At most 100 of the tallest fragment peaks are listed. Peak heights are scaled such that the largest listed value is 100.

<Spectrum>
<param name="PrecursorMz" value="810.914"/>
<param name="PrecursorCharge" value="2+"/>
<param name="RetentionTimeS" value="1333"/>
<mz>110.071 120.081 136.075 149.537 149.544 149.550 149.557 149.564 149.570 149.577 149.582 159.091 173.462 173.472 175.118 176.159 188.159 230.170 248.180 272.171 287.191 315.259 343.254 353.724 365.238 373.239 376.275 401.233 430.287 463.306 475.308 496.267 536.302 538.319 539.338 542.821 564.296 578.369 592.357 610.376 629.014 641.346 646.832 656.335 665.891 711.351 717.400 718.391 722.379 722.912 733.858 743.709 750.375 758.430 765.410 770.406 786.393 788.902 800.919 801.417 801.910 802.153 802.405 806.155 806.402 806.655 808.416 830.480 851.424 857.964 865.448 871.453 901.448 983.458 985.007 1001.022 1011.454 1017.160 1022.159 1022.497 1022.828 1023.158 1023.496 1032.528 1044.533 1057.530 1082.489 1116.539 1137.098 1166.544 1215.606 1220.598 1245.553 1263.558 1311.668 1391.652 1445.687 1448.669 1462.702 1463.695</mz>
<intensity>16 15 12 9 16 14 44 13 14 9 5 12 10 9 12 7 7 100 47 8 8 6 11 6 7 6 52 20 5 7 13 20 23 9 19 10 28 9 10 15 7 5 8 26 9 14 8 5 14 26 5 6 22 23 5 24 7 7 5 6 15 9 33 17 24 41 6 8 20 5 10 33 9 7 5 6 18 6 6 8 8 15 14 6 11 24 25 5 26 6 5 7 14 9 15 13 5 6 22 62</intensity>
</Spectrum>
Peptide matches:
- (tmt)-GNYWTC(cam)AYK(tmt)	secure, 99%
Chemical formula: C69[13C]8H111N15[15N]2O19S
Monoisotopic mass: 1619.8172 Da
Intensity explained: 37%
Protein match: Uncharacterized protein (CTHT_0003820, G0RZQ7)
Species: Chaetomium thermophilum
Observed mass: 1619.813 Da
Order not fixed by the main ion series: none
Fragment matches:
y1 +K(tmt): 376.275
y2 +Y: 539.338
y3 +A: 610.376
y4 +C(cam): 770.406
y5 +T: 871.453
y6 +W: 1057.530
y7 +Y: 1220.598
b1 +(tmt)-G: 287.191
b2 +N: 401.233
b3 +Y: 564.296
b4 +W: 750.375
b5 +T: 851.424
b6 +C(cam): 1011.454
b7 +A: 1082.489
b8 +Y: 1245.553
a2: 373.239
a3: 536.302
a4: 722.379
a6: 983.458
precursor-H2O^2: 801.910
precursor-NH3^2: 802.405
imm Y: 136.075
imm W: 159.091
tag ion: 230.170

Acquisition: In terms of species, the sample is from Thermochaetoides thermophila. Sample details: strain: CGMCC 3.17990; material: mycelium; medium: CCM medium; time: 3 days growth; temperature: 30, 50 and 55 °C mixed in one TMT set; fraction: 3. The enzyme used for digestion was trypsin. MS/MS on Q Exactive Plus, fragmentation by HCD.